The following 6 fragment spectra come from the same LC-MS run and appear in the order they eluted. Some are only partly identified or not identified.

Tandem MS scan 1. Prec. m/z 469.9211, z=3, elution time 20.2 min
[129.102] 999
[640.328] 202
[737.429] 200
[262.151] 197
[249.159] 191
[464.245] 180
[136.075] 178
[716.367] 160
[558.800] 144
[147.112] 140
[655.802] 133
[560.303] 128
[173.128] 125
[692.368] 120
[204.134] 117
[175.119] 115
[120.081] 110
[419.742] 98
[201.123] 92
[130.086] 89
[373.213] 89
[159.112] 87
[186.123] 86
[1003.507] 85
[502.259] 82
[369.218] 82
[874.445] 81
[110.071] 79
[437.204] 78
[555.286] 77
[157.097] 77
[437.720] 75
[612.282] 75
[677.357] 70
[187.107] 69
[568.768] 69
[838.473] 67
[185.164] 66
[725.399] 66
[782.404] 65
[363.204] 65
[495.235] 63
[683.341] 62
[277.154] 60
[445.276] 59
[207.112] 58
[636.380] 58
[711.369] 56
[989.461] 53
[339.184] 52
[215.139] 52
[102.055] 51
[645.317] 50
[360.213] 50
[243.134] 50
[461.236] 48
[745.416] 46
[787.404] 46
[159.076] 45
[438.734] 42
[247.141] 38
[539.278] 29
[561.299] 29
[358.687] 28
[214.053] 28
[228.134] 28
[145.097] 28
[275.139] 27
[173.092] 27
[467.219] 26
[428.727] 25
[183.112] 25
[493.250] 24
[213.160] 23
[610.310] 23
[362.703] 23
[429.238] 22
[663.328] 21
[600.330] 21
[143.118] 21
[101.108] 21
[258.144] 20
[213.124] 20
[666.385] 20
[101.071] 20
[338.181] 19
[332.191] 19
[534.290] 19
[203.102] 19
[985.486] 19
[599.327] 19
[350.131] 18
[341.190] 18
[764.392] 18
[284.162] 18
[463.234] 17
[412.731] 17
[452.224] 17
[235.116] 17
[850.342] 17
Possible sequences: unidentified

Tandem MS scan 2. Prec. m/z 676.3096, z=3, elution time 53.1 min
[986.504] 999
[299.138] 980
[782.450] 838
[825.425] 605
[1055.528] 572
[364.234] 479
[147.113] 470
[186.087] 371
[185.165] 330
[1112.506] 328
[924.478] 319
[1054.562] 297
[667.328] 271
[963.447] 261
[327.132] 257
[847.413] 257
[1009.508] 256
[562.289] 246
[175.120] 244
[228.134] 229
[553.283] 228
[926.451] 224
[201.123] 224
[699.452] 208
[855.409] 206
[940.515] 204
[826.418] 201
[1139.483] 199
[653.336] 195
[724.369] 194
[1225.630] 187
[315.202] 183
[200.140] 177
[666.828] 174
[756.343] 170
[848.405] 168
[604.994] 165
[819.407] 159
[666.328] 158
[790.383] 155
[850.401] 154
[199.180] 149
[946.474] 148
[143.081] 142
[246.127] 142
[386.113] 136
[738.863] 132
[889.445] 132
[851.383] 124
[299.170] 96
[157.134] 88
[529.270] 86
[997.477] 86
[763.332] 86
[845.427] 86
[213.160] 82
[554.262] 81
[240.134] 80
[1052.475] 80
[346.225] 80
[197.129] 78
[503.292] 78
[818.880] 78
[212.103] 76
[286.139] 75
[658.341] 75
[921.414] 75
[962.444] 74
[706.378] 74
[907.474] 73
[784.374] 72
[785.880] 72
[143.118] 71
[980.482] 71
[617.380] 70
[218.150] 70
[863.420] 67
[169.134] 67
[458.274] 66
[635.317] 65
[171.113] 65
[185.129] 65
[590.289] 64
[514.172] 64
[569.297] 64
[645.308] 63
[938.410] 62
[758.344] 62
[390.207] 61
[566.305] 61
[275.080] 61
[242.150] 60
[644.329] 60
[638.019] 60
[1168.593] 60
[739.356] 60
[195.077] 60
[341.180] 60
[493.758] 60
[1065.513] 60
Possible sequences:
* YYEC(cam)NAGIMVTASHNPAK picked at isotope +1, 99%
What each peak is: y1 = 147.11, y2-H2O = 200.14, y2-NH3 = 201.12, y2 = 218.15, internal-AGI = 242.15, a2 = 299.14, y3 = 315.20, b2 = 327.13, y5 = 566.31, y6-H2O = 635.32, y6 = 653.34, y7 = 724.37, y15++ = 785.88, y8 = 825.43, y16++ = 850.40, y9-NH3 = 907.47, y9 = 924.48, y10 = 1055.53, y11 = 1168.59, y12 = 1225.63

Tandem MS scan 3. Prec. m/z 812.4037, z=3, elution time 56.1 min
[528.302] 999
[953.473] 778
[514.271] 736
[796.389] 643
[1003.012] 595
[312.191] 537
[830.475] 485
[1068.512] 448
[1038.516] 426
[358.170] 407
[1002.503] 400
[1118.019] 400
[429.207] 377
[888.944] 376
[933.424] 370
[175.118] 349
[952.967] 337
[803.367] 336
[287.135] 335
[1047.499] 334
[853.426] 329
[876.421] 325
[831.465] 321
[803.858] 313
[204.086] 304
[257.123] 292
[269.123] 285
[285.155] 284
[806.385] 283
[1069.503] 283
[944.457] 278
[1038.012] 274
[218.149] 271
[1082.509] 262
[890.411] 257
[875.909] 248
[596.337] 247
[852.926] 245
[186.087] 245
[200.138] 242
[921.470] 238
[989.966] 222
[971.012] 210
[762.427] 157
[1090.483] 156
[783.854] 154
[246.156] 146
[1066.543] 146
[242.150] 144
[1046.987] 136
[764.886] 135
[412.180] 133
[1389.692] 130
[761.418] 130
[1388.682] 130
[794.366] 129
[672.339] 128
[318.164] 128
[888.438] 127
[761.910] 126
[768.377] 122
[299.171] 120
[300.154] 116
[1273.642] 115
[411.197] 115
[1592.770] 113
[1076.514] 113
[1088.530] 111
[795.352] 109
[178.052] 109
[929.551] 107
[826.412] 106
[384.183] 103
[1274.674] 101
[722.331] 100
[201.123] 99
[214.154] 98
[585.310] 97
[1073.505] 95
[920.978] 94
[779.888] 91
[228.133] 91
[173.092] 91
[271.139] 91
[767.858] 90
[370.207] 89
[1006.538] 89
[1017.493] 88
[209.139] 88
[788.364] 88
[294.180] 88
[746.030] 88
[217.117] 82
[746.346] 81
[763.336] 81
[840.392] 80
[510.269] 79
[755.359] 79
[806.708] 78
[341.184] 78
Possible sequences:
* AKAANLDAIHDTVHEMARDEAR picked at isotope +1, 90%
What each peak is: y1 = 175.12, b2 = 200.14, y2 = 246.16, y3-NH3 = 358.17, y13++ = 783.85, precursor-NH3+++ = 806.39, y14++ = 840.39, y15++ = 875.91, y16++ = 933.42, y17++ = 989.97, y18++ = 1046.99, y19-H2O++ = 1073.51, y19++ = 1082.51, y20++ = 1118.02

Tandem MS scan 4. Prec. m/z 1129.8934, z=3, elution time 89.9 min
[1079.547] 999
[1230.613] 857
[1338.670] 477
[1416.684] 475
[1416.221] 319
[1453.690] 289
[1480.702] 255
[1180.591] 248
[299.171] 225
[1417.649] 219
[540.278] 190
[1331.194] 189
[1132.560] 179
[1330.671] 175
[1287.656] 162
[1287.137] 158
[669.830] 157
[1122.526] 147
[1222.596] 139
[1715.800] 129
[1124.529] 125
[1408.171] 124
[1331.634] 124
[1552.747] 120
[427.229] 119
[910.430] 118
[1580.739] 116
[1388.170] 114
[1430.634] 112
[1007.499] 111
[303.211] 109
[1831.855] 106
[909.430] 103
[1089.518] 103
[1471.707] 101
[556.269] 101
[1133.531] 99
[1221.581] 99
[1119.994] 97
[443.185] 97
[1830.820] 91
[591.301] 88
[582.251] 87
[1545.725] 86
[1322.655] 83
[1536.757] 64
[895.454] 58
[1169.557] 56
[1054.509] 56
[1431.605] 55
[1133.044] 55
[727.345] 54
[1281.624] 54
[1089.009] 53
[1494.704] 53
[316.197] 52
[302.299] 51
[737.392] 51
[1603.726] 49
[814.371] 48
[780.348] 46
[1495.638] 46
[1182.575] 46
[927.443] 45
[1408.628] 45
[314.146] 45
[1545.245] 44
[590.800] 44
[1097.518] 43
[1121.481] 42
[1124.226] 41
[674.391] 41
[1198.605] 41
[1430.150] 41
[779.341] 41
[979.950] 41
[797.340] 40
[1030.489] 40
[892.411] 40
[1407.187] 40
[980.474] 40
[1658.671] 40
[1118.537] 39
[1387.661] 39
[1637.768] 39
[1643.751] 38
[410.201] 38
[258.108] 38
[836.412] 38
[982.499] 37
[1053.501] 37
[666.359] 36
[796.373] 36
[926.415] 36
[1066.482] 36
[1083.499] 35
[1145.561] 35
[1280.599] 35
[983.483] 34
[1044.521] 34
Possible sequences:
* INAQEGNSLPVSAFKDYVDGTTPSGTAAYEKR picked at isotope +1, 85%
* INAQEGN(deam)SLPVSAFKDYVDGTTPSGTAAYEKR, 10%
What each peak is for the first candidate: internal-QE = 258.11, b3 = 299.17, y2 = 303.21, internal-NAQ = 314.15, b4-NH3 = 410.20, b4 = 427.23, internal-NAQE = 443.19, y10++ = 540.28, b5 = 556.27, y11++ = 590.80, y11++ iso1 = 591.30, y5 = 666.36, y13++ = 669.83, b7 = 727.35, y6 = 737.39, b8-H2O = 796.37, b8-NH3 = 797.34, b8 = 814.37, b16++ = 836.41, y8 = 895.45, b9-H2O = 909.43, b9-NH3 = 910.43, b9 = 927.44, y9 = 982.50, b20-H2O++ = 1044.52, b20++ = 1053.50, y10 = 1079.55, y20++ = 1089.01, y20++ iso1 = 1089.52, y21++ = 1132.56, b22-H2O++ = 1145.56, y11 = 1180.59, y23-H2O++ = 1221.58, y23++ = 1230.61, b13 = 1281.62, y24++ = 1287.14, y25++ = 1330.67, y13 = 1338.67, y26++ = 1387.66, b28-NH3++ = 1388.17, y27-H2O++ = 1407.19, y27++ = 1416.22, y14 = 1453.69, y28-H2O++ = 1471.71, y28++ = 1480.70, y15 = 1552.75, y16 = 1715.80, y17 = 1830.82

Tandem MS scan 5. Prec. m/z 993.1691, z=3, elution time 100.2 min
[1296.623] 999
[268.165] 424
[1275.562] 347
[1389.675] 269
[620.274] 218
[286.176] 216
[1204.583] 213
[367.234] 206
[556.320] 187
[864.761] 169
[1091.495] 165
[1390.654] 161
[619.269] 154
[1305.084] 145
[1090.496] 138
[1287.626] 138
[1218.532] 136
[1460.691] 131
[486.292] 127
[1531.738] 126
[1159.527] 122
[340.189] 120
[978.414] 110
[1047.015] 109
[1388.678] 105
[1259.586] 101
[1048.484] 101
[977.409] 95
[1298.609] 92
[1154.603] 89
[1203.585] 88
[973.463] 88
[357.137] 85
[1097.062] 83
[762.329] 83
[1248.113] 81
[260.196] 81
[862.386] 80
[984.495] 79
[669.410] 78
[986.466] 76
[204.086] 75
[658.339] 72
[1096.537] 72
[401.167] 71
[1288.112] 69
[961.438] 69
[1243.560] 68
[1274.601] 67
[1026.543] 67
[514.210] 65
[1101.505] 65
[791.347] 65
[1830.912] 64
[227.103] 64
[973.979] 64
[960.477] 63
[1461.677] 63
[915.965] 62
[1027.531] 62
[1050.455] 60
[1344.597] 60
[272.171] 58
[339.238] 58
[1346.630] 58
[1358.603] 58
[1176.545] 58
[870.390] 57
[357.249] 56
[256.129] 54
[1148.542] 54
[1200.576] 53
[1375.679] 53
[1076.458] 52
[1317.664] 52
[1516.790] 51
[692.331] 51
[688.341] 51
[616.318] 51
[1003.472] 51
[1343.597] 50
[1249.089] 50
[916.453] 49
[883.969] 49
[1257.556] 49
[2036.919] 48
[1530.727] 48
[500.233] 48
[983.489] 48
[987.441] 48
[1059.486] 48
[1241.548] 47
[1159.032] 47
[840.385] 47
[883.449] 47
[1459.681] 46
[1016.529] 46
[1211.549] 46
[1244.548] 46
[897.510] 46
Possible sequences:
* VVSVPSTDVFDAQDQAYKEEVLPNAVR picked at isotope +1, 99%
What each peak is: b3-H2O = 268.17, b3 = 286.18, b4-H2O = 367.23, internal-PSTD = 401.17, internal-PSTDV = 500.23, y5 = 556.32, y6 = 669.41, y8 = 897.51, y16++ = 915.97, y17++ = 973.46, y9 = 1026.54, y18++ = 1047.02, y19++ = 1096.54, y21++ = 1204.58, y22++ = 1248.11, y23-H2O++ = 1287.63, y23-NH3++ = 1288.11, y23++ = 1296.62, y25++ = 1389.68, b14 = 1460.69, y13 = 1516.79, y16 = 1830.91

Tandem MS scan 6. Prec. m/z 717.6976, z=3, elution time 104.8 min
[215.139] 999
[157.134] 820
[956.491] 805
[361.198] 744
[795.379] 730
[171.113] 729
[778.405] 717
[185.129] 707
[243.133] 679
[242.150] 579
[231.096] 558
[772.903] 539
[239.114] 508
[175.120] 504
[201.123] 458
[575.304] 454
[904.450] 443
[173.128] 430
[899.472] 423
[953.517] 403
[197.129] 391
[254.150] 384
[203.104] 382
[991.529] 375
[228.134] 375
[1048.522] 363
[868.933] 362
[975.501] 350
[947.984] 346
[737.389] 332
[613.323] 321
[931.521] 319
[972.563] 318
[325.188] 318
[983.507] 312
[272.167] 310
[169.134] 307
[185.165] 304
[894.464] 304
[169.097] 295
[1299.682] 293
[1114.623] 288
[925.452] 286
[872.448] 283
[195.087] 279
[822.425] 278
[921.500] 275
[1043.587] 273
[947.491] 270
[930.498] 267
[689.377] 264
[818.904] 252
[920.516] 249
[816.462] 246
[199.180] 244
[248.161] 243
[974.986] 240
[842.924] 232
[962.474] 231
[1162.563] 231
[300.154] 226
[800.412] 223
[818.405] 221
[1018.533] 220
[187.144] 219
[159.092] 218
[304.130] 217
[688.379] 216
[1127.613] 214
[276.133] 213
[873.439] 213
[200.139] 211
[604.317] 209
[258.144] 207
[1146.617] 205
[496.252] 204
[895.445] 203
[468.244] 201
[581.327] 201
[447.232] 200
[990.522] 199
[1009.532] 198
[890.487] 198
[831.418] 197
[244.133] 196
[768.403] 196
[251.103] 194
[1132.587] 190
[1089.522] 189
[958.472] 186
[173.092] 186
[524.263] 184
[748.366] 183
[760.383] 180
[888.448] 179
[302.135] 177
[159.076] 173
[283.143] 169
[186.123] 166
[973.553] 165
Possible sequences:
* TEAPTLFQVNGPVGYQNWK picked at isotope +2, 90%
What each peak is: W immonium = 159.09, a2 = 203.10, b2 = 231.10, b3 = 302.14, y3 = 447.23, y8++ = 496.25, y4 = 575.30, b6 = 613.32, b7 = 760.38, y6 = 795.38, b8 = 888.45, y7 = 894.46, y9 = 1048.52, y10 = 1162.56

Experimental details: The digest was prepared with trypsin.